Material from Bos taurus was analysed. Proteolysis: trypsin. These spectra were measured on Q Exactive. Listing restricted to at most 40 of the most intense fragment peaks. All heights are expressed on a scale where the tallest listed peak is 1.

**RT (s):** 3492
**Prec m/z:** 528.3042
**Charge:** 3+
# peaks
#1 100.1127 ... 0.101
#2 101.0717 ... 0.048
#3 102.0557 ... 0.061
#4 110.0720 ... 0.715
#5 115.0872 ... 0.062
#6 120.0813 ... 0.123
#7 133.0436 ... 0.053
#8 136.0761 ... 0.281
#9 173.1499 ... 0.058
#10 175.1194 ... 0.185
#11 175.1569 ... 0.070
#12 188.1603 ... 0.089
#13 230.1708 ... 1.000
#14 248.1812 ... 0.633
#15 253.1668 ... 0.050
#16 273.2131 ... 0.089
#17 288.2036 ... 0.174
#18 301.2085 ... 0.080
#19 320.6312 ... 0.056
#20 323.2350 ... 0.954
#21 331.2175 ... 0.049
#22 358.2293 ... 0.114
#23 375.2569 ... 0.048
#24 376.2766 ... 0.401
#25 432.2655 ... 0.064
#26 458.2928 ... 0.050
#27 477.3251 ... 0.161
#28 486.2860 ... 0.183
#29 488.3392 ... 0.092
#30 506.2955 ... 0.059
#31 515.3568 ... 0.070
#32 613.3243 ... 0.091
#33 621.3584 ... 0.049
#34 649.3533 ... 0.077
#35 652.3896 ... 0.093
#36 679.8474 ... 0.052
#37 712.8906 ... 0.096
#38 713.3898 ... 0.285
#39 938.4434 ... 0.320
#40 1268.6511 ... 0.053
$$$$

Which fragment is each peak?
376.28 is y1 +K[TMT6plex], 323.24 is y3++ +LR, 301.21 is b1 +[TMT6plex]-A, 358.23 is b2 +G, 486.29 is b3 +Q, 649.35 is b4 +Y, 938.44 is b7 +SSD, 515.36 is y2-NH3, 273.21 is a1, 458.29 is a3, 621.36 is a4, 101.07 is immonium Q, 136.08 is immonium Y, 230.17 is intact tag

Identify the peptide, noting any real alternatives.
[TMT6plex]-AGQYSSDLRK[TMT6plex] (0.99)

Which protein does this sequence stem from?
Complement C3 (C3, Q2UVX4), residues 681 to 690 (shared; other genes: 1).

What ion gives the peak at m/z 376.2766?
For m/z 376.2766, the assignment is y1: the last residue (K), charge 1+.

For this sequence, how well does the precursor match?
Expected m/z 528.3033; deviation +1.7 ppm.